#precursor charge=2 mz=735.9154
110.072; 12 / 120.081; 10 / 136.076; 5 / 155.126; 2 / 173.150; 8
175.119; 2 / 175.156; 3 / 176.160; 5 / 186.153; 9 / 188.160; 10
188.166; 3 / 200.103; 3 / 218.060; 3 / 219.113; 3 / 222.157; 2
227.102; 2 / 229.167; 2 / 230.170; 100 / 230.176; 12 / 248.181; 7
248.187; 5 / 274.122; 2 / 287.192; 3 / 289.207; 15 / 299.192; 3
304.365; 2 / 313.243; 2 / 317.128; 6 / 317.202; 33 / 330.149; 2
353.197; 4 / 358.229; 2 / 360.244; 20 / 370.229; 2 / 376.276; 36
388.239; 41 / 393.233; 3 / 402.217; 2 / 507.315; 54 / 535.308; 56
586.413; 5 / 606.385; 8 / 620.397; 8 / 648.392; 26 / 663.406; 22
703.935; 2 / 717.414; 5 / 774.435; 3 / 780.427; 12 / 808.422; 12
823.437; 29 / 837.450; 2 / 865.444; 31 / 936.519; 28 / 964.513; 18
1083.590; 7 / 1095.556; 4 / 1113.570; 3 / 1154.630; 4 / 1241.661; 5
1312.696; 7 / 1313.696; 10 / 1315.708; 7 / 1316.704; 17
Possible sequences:
* [+229.1629]-SAFLC[+57.0215]GVMK[+229.1629], probability 99%
Molecular formula: C60[13C]8H113N13[15N]2O16S2
Theoretical neutral mass: 1469.8140 Da
Error: +1.5 ppm
Cleavages seen: 8 of 8
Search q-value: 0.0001
Annotation:
120.081  immonium F
218.060  int. C[+57.0215]G
219.113  int. AF
230.170  cleaved tag
274.122  int. LC[+57.0215]
289.207  a1
317.128  int. C[+57.0215]GV
317.202  b1
360.244  a2
370.229  b2-H2O
376.276  y1
388.239  b2
507.315  y2
535.308  b3
606.385  y3
620.397  a4
648.392  b4
663.406  y4
780.427  a5
808.422  b5
823.437  y5
837.450  a6
865.444  b6
936.519  y6
964.513  b7
1083.590  y7
1095.556  b8
1154.630  y8

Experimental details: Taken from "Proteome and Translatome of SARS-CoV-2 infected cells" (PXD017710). The sample is from Homo sapiens. Sample conditions: run type: fraction series; material: cells; fraction: 8. The proteins underwent trypsin digestion. MS/MS on Q Exactive HF, fragmentation by HCD.